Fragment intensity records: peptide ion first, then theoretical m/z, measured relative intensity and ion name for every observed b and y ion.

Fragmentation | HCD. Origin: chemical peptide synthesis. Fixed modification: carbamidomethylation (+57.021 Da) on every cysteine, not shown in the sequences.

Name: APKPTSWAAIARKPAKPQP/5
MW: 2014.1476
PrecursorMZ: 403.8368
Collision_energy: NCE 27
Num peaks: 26
116.071 745 y1
169.097 62 b2
244.129 51 y2
297.192 95 b3
319.187 48 y6++
341.182 210 y3
369.233 41 y10+++
384.706 78 b7++
392.912 106 y11+++
416.591 237 y12+++
420.224 68 b8++
461.285 45 y8++
478.617 90 y13+++
495.293 62 b5
496.804 361 y9++
553.346 523 y10++
573.662 162 y16+++
582.325 151 b6
588.864 997 y11++
616.360 124 y17+++
624.383 999 y12++
637.367 59 y6
717.422 95 y13++
760.938 119 y14++
768.404 49 b7
811.462 85 y15++

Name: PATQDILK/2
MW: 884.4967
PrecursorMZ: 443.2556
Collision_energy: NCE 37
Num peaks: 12
147.113 991 y1
169.097 633 b2
260.197 541 y2
270.145 229 b3
373.281 267 y3
398.203 136 b4
488.308 260 y4
513.230 999 b5
616.366 133 y5
626.314 86 b6
717.414 495 y6
788.451 646 y7

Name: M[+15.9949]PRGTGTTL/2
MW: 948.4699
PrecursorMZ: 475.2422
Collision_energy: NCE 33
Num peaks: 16
132.102 791 y1
233.150 751 y2
245.095 10 b2
280.136 24 b5++
308.647 62 b6++
334.197 14 y3
359.171 53 b7++
401.197 143 b3
409.695 10 b8++
458.218 28 b4
559.266 134 b5
616.287 499 b6
705.389 15 y7
717.335 999 b7
802.442 72 y8
818.383 589 b8

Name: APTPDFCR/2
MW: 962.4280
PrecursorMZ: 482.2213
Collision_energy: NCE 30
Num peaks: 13
169.097 218 b2
175.119 29 y1
270.145 113 b3
335.150 21 y2
347.652 363 y5++
398.176 70 y6++
446.703 92 y7++
482.218 267 y3
482.225 267 b5
597.245 139 y4
694.298 999 y5
795.345 303 y6
892.398 41 y7